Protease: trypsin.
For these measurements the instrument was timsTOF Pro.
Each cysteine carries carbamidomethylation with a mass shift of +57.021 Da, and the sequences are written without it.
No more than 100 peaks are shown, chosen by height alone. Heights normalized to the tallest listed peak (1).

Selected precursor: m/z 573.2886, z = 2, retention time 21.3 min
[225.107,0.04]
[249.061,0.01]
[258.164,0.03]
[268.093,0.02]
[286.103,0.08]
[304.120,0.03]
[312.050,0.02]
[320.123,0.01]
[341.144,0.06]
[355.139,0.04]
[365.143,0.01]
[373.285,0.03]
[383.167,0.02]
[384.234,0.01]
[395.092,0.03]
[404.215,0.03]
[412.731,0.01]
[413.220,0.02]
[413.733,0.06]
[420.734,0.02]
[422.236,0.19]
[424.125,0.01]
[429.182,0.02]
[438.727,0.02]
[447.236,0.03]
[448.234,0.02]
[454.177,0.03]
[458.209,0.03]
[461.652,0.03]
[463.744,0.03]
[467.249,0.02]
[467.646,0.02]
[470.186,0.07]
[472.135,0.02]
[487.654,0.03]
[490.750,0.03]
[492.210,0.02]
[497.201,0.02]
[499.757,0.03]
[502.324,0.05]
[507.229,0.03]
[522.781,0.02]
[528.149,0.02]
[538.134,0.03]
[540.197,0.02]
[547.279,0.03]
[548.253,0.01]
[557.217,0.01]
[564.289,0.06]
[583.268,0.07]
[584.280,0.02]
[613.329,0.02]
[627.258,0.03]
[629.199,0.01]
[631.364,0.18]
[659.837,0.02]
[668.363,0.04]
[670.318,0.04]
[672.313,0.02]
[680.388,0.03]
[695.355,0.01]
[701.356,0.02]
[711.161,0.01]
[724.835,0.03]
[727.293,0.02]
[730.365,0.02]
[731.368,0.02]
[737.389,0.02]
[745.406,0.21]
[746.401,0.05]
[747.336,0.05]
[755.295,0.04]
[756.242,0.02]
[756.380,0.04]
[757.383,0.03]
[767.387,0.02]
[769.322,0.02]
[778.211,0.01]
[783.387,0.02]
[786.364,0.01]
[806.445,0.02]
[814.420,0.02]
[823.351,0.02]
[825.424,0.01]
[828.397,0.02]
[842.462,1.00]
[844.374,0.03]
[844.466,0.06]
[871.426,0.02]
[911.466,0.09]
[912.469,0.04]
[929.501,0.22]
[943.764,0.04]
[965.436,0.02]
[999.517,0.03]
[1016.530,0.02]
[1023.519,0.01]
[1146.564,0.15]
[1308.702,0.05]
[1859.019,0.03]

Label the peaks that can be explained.
y7 842.462, y8 929.501, y6 745.406, y5 631.364, y8-H2O 911.466, b3-H2O 286.103, internal-PNEE 470.186, internal-PNE 341.144, precursor-H2O++ 564.289, y4 502.324, b7-H2O 755.295, y8-H2O M+1 912.469, b3 304.120, y9-NH3 999.517, y3 373.285, y9-H2O++ 499.757, y7-NH3++ 413.220, b5-H2O 497.201, y9 1016.530, y7-NH3 825.424, y7-H2O++ 412.731

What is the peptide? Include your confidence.
ESSPNEELIK
Posterior probability: 99%

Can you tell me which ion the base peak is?
That's y7 at m/z 842.462, in other words the last 7 residues (PNEELIK), charge 1+.

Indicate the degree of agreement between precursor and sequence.
Against the calculated m/z of 573.2879, the error is +1.3 ppm.

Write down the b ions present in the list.
b3.

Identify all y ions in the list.
y3, y4, y5, y6, y7, y8 and y9.